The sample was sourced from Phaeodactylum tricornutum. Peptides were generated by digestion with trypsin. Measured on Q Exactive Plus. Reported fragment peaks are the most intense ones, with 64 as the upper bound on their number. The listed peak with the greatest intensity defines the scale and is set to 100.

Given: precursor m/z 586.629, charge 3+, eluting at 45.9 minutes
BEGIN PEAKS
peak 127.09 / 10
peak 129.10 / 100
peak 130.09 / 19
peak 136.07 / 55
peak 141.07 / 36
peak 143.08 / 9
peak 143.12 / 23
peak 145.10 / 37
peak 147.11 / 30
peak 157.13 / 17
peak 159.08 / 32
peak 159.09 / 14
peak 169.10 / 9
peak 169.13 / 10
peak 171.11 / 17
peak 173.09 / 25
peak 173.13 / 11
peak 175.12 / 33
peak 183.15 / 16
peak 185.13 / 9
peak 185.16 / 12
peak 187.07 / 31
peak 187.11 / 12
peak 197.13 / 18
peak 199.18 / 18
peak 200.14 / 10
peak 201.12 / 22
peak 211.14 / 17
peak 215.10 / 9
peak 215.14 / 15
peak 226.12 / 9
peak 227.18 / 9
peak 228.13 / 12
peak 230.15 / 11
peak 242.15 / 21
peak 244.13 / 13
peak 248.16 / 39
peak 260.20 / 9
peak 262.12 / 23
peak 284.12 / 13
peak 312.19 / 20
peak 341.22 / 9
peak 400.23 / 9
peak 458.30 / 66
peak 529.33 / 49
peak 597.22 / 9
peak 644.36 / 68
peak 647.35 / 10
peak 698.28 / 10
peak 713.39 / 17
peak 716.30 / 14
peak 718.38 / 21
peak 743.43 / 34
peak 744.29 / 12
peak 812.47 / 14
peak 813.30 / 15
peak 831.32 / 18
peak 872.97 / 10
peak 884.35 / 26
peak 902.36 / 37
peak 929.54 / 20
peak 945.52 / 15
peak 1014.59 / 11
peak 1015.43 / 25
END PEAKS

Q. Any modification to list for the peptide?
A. No, nothing to report.

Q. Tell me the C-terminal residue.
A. Lysine [K].

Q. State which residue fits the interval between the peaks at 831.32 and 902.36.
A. The observed gap, 71.04, agrees with the residue mass of alanine (A), 71.04.

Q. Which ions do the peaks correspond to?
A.
y1-H2O: 129.10
y1-NH3: 130.09
y1: 147.11
a2: 159.08
b2: 187.07
y2-H2O: 230.15
y2: 248.16
internal DAP: 284.12
internal PLT: 312.19
y4: 458.30
y5: 529.33
b6: 597.22
y6: 644.36
a7: 716.30
y7: 743.43
b7: 744.29
b8-H2O: 813.30
b8: 831.32
b9-H2O: 884.35
b9: 902.36
y10: 1014.59
b10: 1015.43

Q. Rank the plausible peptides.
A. ADEGSHFSALVDAPLTK
Estimated confidence: high

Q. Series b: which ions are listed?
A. b2, b6, b7, b8, b9 and b10.

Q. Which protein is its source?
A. Uncharacterized protein (PTTT1_LOCUS676, A0A8J9X0I9), residues 28 to 44.